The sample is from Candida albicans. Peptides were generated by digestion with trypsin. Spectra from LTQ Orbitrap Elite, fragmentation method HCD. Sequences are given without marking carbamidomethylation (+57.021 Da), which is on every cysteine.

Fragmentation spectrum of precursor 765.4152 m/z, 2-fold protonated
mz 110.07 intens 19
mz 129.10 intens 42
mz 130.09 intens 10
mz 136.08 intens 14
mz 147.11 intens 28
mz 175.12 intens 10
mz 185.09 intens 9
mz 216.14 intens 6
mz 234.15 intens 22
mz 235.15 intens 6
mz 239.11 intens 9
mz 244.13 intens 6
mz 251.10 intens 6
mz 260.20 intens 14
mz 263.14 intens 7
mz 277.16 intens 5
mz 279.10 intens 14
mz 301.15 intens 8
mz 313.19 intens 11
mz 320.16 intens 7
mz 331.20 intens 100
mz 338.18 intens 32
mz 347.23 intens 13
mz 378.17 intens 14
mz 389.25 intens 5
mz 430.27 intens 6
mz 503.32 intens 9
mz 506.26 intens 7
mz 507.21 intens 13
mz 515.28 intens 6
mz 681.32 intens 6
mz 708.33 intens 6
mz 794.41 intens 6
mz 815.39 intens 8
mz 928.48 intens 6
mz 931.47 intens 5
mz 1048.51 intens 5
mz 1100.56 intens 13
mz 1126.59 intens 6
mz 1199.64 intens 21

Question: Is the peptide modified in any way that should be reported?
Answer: No reportable modification.

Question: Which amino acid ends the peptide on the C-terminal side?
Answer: Lysine [K].

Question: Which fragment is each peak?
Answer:
* 147.11 = y1+
* 234.15 = y2+
* 331.20 = y3+
* 430.27 = y4+
* 301.15 = b3+
* 515.28 = b5+
* 815.39 = b8+
* 928.48 = b9+
* 1100.56 = b11+
* 1199.64 = b12+
* 129.10 = y1-H2O+
* 130.09 = y1-NH3+
* 216.14 = y2-H2O+
* 313.19 = y3-H2O+
* 506.26 = b10-H2O++
* 185.09 = int(PS)

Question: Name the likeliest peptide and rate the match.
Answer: KGDTINGEITAVPSK 0.99

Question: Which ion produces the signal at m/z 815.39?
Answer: m/z 815.39 is assigned as b8+, that is, the first 8 residues (KGDTINGE), charge 1+.

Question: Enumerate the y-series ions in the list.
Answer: y1, y2, y3 and y4.

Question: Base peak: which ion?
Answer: The ion y3+ gives the peak at m/z 331.20; it corresponds to the last 3 residues (PSK), charge 1+.